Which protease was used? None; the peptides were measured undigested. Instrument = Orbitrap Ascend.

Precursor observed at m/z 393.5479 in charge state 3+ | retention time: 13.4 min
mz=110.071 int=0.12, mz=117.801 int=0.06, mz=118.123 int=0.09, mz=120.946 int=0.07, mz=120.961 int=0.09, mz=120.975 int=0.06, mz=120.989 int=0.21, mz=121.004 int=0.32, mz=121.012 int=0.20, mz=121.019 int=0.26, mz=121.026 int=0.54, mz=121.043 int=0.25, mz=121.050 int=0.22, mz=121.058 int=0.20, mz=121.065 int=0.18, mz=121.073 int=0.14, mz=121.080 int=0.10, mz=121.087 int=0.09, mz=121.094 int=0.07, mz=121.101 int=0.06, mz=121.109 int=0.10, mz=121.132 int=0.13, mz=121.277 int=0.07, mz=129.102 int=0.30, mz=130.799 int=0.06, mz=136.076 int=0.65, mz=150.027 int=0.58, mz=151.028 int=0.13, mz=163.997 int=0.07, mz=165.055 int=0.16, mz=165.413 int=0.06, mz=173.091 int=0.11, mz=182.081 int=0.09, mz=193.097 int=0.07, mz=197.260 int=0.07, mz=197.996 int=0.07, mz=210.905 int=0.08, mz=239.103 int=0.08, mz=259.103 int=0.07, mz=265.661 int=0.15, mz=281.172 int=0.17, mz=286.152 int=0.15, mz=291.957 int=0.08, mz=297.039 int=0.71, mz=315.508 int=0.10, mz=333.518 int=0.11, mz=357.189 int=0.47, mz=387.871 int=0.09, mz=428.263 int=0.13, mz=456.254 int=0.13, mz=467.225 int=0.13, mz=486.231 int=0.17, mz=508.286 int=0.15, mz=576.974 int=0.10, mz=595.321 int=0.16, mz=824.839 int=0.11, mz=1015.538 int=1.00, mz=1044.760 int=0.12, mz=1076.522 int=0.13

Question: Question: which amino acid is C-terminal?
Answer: Tyrosine [Y].

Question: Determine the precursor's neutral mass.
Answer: Computed: 1177.622 Da. Method: (m/z − 1.00728) × 3.

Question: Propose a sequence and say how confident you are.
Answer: REAVQKERY, 0.99

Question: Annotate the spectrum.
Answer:
136.076	Y immonium
357.189	b3
595.321	y4
286.152	b2
428.263	a4
467.225	y3
456.254	b4
182.081	y1
387.871	p-NH3(3+)